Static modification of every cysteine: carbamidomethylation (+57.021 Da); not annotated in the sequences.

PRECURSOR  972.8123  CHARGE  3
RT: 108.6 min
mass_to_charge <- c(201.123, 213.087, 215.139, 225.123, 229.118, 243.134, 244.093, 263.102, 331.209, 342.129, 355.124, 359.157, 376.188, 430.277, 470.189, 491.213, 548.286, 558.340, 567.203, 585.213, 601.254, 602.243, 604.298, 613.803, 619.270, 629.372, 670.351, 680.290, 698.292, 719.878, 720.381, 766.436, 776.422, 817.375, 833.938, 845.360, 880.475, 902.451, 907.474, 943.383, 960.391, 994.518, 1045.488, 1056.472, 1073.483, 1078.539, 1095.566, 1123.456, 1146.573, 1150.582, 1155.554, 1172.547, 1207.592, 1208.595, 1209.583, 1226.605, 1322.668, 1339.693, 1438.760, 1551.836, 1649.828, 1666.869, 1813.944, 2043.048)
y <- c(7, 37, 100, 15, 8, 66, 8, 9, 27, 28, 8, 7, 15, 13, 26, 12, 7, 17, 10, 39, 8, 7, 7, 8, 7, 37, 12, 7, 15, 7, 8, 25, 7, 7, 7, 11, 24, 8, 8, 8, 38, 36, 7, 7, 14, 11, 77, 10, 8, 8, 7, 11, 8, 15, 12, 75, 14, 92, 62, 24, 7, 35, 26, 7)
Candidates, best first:
1. ELYPDEQDLFDIVLMTNNHAQVGVR (99%)
Matched intensity: 82% | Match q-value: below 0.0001 | Measured neutral mass: 2915.415 Da
Ion assignments: y3 = 331.21; y4 = 430.28; y5 = 558.34; y6 = 629.37; y7 = 766.44; y8 = 880.48; y9 = 994.52; y10 = 1095.57; y10 2+ = 548.29; y11 = 1226.61; y11 2+ = 613.80; y12 = 1339.69; y12 2+ = 670.35; y13 = 1438.76; y13 2+ = 719.88; y14 = 1551.84; y14 2+ = 776.42; y15 = 1666.87; y15 2+ = 833.94; y16 = 1813.94; y16 2+ = 907.47; y21 2+ = 1207.59; b2 = 243.13; y10-NH3 = 1078.54; y11-H2O = 1208.60; y11-NH3 = 1209.58; y12-NH3 = 1322.67; b2-H2O = 225.12; a2 = 215.14; int. DL-CO = 201.12; int. PD = 213.09; int. DL = 229.12; int. QD = 244.09; int. FD = 263.10; int. PDE = 342.13; int. DLF = 376.19; int. PDEQ = 470.19; int. DLFD = 491.21; int. PDEQD = 585.21; y13 2+ 13C = 720.38

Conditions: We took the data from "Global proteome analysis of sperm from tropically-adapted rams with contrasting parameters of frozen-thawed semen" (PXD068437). Taxon: Ovis aries. The proteins were cleaved with trypsin. Acquired on Q Exactive Plus.